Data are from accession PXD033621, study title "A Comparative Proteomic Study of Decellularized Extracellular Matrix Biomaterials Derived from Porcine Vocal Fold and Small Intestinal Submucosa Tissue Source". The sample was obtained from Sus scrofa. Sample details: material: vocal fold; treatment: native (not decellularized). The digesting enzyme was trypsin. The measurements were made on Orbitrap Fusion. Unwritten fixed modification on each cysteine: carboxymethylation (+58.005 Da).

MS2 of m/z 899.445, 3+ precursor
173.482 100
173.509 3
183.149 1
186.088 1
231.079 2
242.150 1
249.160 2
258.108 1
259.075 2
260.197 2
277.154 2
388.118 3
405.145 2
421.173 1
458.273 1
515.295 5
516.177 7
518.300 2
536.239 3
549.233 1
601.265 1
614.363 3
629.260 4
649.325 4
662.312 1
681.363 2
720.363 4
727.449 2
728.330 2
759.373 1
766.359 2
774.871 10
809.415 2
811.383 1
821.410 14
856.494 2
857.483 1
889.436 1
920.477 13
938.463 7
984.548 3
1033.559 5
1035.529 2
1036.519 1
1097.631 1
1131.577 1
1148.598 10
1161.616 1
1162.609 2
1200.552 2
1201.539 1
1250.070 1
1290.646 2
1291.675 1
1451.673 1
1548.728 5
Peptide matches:
1. YLLQYQEPIPCEQLVTALCDIK | 99%
Modifications: only the fixed ones
Molecular formula: C121H190N26O39S2
Cleavages seen: 17 of 21
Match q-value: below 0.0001
Residues the ladder does not order: Y1-L2, L3-Q4, C19-D20, I21-K22
Peak identities: 260.197 -> y2, 536.239 -> y4, 649.325 -> y5, 720.363 -> y6, 821.410 -> y7, 920.477 -> y8, 1033.559 -> y9, 1161.616 -> y10, 1290.646 -> y11, 1451.673 -> y12, 1548.728 -> y13, 774.871 -> y13 2+, 277.154 -> b2, 518.300 -> b4, 681.363 -> b5, 809.415 -> b6, 938.463 -> b7, 1035.529 -> b8, 1148.598 -> b9, 766.359 -> y13-NH3 2+, 1131.577 -> b9-NH3, 249.160 -> a2, 388.118 -> int. PCE, 421.173 -> int. YQE, 516.177 -> int. PCEQ, 549.233 -> int. QYQE, 629.260 -> int. PCEQL, 728.330 -> int. PCEQLV